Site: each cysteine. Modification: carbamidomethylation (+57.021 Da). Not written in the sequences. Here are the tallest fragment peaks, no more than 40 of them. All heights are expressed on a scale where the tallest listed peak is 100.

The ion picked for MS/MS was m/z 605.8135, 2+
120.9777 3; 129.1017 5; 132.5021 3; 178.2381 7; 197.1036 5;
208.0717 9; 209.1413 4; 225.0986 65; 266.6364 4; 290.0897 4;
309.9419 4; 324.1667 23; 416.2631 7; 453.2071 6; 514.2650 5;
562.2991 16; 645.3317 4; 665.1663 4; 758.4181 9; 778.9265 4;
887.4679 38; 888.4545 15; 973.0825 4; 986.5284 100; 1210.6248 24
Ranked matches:
- SHVEINDQLR - 99%
Molecular formula: C50H83N17O18
Monoisotopic mass: 1209.6102 Da
Precursor error: +1.9 ppm
Cleavages seen: 6 of 9
From protein: Golgin subfamily A member 4-like isoform X1 (LOC113492689, A0A7E5VCV9)
Protein positions: 744-753
Organism: Trichoplusia ni
Measured neutral mass: 1209.612 Da
Stretches of unproven order: N6-D7, Q8-R10
Peak labels: 197.1036 a(2); 225.0986 b(2); 324.1667 b(3); 416.2631 y(3); 453.2071 b(4); 514.2650 y(4)-17; 562.2991 y(9)^2; 645.3317 y(5); 758.4181 y(6); 887.4679 y(7); 986.5284 y(8); 1210.6248 precursor

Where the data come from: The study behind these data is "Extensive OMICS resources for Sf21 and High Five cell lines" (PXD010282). The study's record names Spodoptera frugiperda and Trichoplusia ni. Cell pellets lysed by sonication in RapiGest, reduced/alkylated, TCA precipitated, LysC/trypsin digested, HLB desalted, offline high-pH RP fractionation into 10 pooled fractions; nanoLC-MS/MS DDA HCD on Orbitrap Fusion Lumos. The sample: strain: High Five; material: cells; extract: tryptic peptides, high pH reversed-phase prefractionated; method: MaxQuant Andromeda peak list, HCD FTMS. The sample was digested using trypsin. These are deconvoluted peaks, so an ion of higher charge, the precursor included, can appear at its 1+ m/z.